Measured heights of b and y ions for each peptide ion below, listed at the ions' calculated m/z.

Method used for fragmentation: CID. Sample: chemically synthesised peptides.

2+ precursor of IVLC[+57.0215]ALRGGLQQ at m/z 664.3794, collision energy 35
  213.160	77 "b2"
  275.135	110 "y2"
  326.244	53 "b3"
  329.685	7 "y6++"
  386.227	51 "y7++"
  388.219	150 "y3"
  442.263	18 "b8++"
  445.241	40 "y4"
  486.274	119 "b4"
  501.761	44 "y9++"
  502.262	516 "y5"
  527.315	115 "b10++"
  557.312	173 "b5"
  558.303	970 "y10++"
  591.345	831 "b11++"
  658.363	307 "y6"
  670.396	31 "b6"
  771.447	210 "y7"
  826.497	1000 "b7"
  842.484	199 "y8"
  883.518	90 "b8"
  940.540	374 "b9"
  1002.515	268 "y9"
  1053.624	682 "b10"
  1115.599	151 "y10"
  1181.682	582 "b11"
  1214.667	15 "y11"

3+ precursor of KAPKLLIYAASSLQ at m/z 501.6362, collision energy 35
  147.076	39 "y1"
  149.100	1 "b3++"
  200.139	3 "b2"
  213.147	1 "b4++"
  260.160	13 "y2"
  297.192	1 "b3"
  326.231	1 "b6++"
  347.193	5 "y3"
  382.773	7 "b7++"
  425.287	1 "b4"
  434.225	7 "y4"
  464.305	6 "b8++"
  535.342	24 "b10++"
  538.371	3 "b5"
  576.299	2 "y6"
  578.858	32 "b11++"
  622.374	159 "b12++"
  651.455	4 "b6"
  652.385	5 "y12++"
  678.916	1000 "b13++"
  687.903	9 "y13++"
  739.362	2 "y7"
  764.539	4 "b7"
  852.446	1 "y8"
  927.603	2 "b8"
  965.530	1 "y9"
  998.640	1 "b9"
  1069.677	1 "b10"
  1156.709	1 "b11"
  1243.741	1 "b12"

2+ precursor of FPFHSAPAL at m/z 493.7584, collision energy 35
  132.102	1 "y1"
  203.139	56 "y2"
  245.128	55 "b2"
  265.132	4 "b4++"
  298.164	4 "y6++"
  300.192	682 "y3"
  344.166	14 "b6++"
  371.229	117 "y4"
  392.692	260 "b7++"
  420.224	160 "y8++"
  428.211	1000 "b8++"
  458.261	82 "y5"
  529.256	75 "b4"
  595.320	21 "y6"
  616.288	40 "b5"
  687.325	771 "b6"
  742.388	91 "y7"
  784.378	33 "b7"
  839.441	44 "y8"
  855.415	506 "b8"

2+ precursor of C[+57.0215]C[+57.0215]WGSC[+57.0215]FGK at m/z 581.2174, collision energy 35
  204.134	106 "y2"
  321.069	341 "b2"
  328.147	9 "y6++"
  351.203	84 "y3"
  421.187	58 "y7++"
  501.202	120 "y8++"
  507.148	285 "b3"
  511.233	114 "y4"
  564.169	301 "b4"
  598.265	135 "y5"
  651.201	64 "b5"
  655.287	700 "y6"
  811.232	69 "b6"
  841.366	1000 "y7"
  958.300	59 "b7"
  1001.397	30 "y8"
  1015.322	104 "b8"

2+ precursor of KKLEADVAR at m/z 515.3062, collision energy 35
  175.119	60 "y1"
  246.156	19 "y2"
  257.197	141 "b2"
  266.148	19 "y5++"
  330.669	11 "y6++"
  343.198	10 "b6++"
  345.224	254 "y3"
  370.281	147 "b3"
  387.211	127 "y7++"
  392.732	10 "b7++"
  428.250	122 "b8++"
  451.259	1000 "y8++"
  460.251	57 "y4"
  499.324	239 "b4"
  531.289	143 "y5"
  660.331	317 "y6"
  685.388	354 "b6"
  773.415	787 "y7"
  855.493	44 "b8"
  901.510	262 "y8"

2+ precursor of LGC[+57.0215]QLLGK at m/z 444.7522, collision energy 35
  147.113	50 "y1"
  171.113	182 "b2"
  204.134	665 "y2"
  317.218	395 "y3"
  331.143	195 "b3"
  359.699	1000 "y6++"
  388.210	69 "y7++"
  430.302	208 "y4"
  459.202	86 "b4"
  558.361	346 "y5"
  572.286	224 "b5"
  685.370	528 "b6"
  718.392	725 "y6"
  742.392	73 "b7"
  775.413	845 "y7"

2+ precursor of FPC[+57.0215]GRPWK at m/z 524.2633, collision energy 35
  147.113	1 "y1"
  245.128	56 "b2"
  322.187	21 "y5++"
  333.192	67 "y2"
  358.171	6 "b6++"
  402.203	222 "y6++"
  405.159	118 "b3"
  430.245	77 "y3"
  450.729	1000 "y7++"
  451.211	1000 "b7++"
  462.181	14 "b4"
  586.346	13 "y4"
  618.282	76 "b5"
  643.367	158 "y5"
  715.334	23 "b6"
  803.398	288 "y6"
  900.451	69 "y7"
  901.414	88 "b7"

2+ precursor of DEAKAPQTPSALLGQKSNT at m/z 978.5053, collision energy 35
  316.114	42 "b3"
  321.140	2 "y3"
  444.209	132 "b4"
  449.235	69 "y4"
  466.264	2 "y9++"
  513.249	3 "b10++"
  515.246	409 "b5"
  558.306	1 "y11++"
  577.294	17 "y5"
  605.309	6 "b12++"
  612.299	14 "b6"
  634.315	193 "y6"
  661.851	8 "b13++"
  690.362	10 "b14++"
  721.386	76 "y14++"
  740.357	72 "b7"
  747.400	149 "y7"
  754.391	10 "b15++"
  756.904	51 "y15++"
  818.439	30 "b16++"
  820.952	203 "y16++"
  841.405	180 "b8"
  856.471	634 "y17++"
  860.484	100 "y8"
  861.955	121 "b17++"
  918.976	289 "b18++"
  920.992	511 "y18++"
  931.521	50 "y9"
  1018.553	25 "y10"
  1025.490	19 "b10"
  1096.527	48 "b11"
  1115.605	469 "y11"
  1209.611	111 "b12"
  1216.653	168 "y12"
  1322.695	222 "b13"
  1344.712	21 "y13"
  1379.717	61 "b14"
  1441.765	1000 "y14"
  1507.775	77 "b15"
  1512.802	286 "y15"
  1635.870	8 "b16"
  1640.897	4 "y16"
  1711.934	2 "y17"
  1722.902	1 "b17"

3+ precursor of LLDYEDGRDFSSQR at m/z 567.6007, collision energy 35
  175.119	1 "y1"
  227.175	57 "b2"
  303.178	1 "y2"
  312.659	1 "y5++"
  342.202	27 "b3"
  370.172	1 "y6++"
  390.210	7 "y3"
  448.223	1 "y7++"
  476.733	97 "y8++"
  477.242	97 "y4"
  481.733	5 "b8++"
  505.266	10 "b4"
  534.247	27 "y9++"
  539.246	13 "b9++"
  598.768	65 "y10++"
  612.780	7 "b10++"
  624.310	7 "y5"
  634.308	8 "b5"
  656.296	6 "b11++"
  680.300	113 "y11++"
  699.812	1 "b12++"
  737.813	1000 "y12++"
  749.335	18 "b6"
  794.355	91 "y13++"
  806.357	1 "b7"
  962.458	1 "b8"
  1077.485	2 "b9"
  1224.553	1 "b10"

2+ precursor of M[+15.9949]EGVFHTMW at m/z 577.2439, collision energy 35
  205.097	415 "y1"
  277.085	154 "b2"
  334.107	115 "b3"
  336.138	118 "y2"
  359.155	18 "b6++"
  361.160	15 "y5++"
  409.679	160 "b7++"
  433.175	193 "b4"
  437.185	347 "y3"
  439.205	35 "y7++"
  475.199	264 "b8++"
  503.726	20 "y8++"
  580.244	3 "b5"
  717.302	121 "b6"
  721.313	448 "y5"
  818.350	144 "b7"
  820.381	85 "y6"
  877.403	396 "y7"
  949.391	1000 "b8"
  1006.445	35 "y8"